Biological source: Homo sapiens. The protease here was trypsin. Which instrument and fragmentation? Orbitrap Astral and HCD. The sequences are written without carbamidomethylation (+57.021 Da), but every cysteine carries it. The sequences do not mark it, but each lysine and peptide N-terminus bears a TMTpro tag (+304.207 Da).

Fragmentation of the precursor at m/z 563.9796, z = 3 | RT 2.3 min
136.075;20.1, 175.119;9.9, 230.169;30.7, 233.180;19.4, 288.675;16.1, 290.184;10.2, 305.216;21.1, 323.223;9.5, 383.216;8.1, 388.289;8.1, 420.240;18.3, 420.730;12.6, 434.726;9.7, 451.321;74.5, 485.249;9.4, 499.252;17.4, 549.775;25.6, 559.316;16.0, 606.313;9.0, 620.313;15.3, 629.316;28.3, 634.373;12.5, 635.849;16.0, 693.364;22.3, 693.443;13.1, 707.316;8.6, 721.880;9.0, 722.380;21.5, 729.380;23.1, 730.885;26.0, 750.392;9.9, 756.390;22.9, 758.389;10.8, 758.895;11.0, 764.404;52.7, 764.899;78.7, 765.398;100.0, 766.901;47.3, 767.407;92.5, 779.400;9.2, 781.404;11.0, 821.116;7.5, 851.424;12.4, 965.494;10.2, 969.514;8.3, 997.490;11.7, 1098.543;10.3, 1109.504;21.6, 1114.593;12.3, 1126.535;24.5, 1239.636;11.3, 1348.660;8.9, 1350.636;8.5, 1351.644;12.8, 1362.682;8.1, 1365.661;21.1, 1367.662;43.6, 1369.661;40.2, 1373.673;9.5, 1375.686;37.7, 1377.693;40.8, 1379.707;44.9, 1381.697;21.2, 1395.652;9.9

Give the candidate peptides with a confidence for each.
{"DRYEEEIK": 0.99}

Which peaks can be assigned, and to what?
immonium Y 136.075 | b2++ 288.675 | cleaved tag 305.216 | b1 420.240 | b4++ 434.726 | y1 451.321 | b5++ 499.252 | b2-NH3 559.316 | b7++ 620.313 | y7++ 635.849 | y3 693.443 | b3-NH3 722.380 | b4-NH3 851.424 | b5 997.490 | a6 1098.543 | b6-NH3 1109.504 | y6 1114.593 | b6 1126.535 | b7 1239.636

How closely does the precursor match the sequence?
Referenced to the computed m/z of 563.9816, the error is -3.6 ppm.

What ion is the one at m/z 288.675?
The peak at m/z 288.675 belongs to b2++, i.e. the first 2 residues (DR), charge 2+.